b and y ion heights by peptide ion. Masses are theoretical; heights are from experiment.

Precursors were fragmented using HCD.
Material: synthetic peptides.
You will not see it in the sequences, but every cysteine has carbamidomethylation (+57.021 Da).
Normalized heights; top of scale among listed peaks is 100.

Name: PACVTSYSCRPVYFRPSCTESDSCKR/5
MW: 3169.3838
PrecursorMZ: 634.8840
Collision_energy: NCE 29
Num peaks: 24
169.097 51 b2
175.119 20 y1
275.642 35 y4++
303.214 5 y2
329.128 40 b3
333.155 4 y5++
376.671 25 y6++
428.196 12 b4
463.245 9 y3
529.244 4 b5
550.277 26 y4
598.263 11 y14+++
631.286 35 y15+++
665.304 14 y5
730.329 14 b18+++
752.336 37 y6
764.012 7 b19+++
798.025 23 y19+++
807.026 9 b20+++
852.379 32 y20+++
881.378 57 y7
881.390 57 y21+++
915.072 100 y22+++
948.095 36 y23+++

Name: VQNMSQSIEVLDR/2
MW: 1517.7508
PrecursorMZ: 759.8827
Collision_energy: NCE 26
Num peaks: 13
175.119 20 y1
228.134 59 b2
290.146 15 y2
342.177 33 b3
403.230 20 y3
502.298 21 y4
631.341 22 y5
744.425 13 y6
831.457 71 y7
959.516 41 y8
1046.548 60 y9
1177.588 24 y10
1291.631 100 y11

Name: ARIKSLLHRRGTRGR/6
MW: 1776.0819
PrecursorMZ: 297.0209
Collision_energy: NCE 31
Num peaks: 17
175.119 32 y1
186.124 5 b5+++
194.624 3 y3++
228.146 100 b2
232.140 13 y2
234.809 3 y6+++
245.148 2 y4++
273.659 12 y5++
278.682 4 b5++
332.529 4 y8+++
341.230 10 b3
370.223 12 y9+++
388.242 10 y3
407.918 5 y10+++
436.929 15 y11+++
479.627 2 y12+++
546.311 11 y5

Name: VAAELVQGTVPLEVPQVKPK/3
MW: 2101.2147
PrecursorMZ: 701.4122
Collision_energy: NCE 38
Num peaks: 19
147.113 20 y1
171.113 83 b2
242.150 37 b3
244.166 91 y2
348.724 15 y6++
371.193 30 b4
372.261 25 y3
471.329 9 y4
484.277 35 b5
567.848 15 y10++
583.345 15 b6
599.388 3 y5
696.440 100 y6
711.404 5 b7
795.509 18 y7
924.551 17 y8
1037.635 7 y9
1134.688 60 y10
1233.757 3 y11

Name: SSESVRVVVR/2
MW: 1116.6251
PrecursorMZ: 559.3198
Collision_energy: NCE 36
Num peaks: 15
175.071 24 b2
175.119 100 y1
274.187 13 y2
304.114 4 b3
314.716 4 y5++
323.661 3 b6++
364.250 5 y6++
373.256 12 y3
391.146 4 b4
407.767 42 y7++
472.324 23 y4
646.315 10 b6
745.384 10 b7
844.452 31 b8
943.521 47 b9